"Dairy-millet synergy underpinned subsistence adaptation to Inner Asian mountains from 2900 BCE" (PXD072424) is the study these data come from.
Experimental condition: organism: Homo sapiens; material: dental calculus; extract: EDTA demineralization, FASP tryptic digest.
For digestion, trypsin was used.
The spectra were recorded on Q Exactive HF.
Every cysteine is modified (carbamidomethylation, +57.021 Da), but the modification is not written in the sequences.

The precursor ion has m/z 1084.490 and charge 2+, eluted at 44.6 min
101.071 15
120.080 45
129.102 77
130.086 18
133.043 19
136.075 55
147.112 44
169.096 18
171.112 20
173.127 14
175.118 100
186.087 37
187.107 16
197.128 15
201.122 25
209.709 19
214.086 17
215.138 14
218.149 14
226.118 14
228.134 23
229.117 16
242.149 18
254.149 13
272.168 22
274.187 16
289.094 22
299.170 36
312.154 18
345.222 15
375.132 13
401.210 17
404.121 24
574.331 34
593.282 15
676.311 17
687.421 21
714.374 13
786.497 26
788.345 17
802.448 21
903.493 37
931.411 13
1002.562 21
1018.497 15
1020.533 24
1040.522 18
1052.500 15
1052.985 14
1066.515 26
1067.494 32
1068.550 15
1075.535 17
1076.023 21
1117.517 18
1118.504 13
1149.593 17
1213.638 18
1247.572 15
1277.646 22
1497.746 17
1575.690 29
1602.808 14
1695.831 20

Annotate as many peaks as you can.
175.118 = y1 +R | 274.187 = y2 +V | 345.222 = y3 +A | 574.331 = y5 +QT | 687.421 = y6 +I | 802.448 = y7 +D | 903.493 = y8 +T | 1002.562 = y9 +V | 1149.593 = y10 +M[Oxidation] | 1277.646 = y11 +Q | 375.132 = b3 +DVC | 187.107 = a2 | 1052.500 = precursor-CH4SO^2 | 404.121 = internal CQD | 101.071 = imm. Q | 133.043 = imm. C(cam)

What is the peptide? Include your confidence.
{"DVCQDCIQM[Oxidation]VTDIQTAVR": "99%"}

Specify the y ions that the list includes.
y1, y2, y3, y5, y6, y7, y8, y9, y10 and y11.

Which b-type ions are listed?
b3.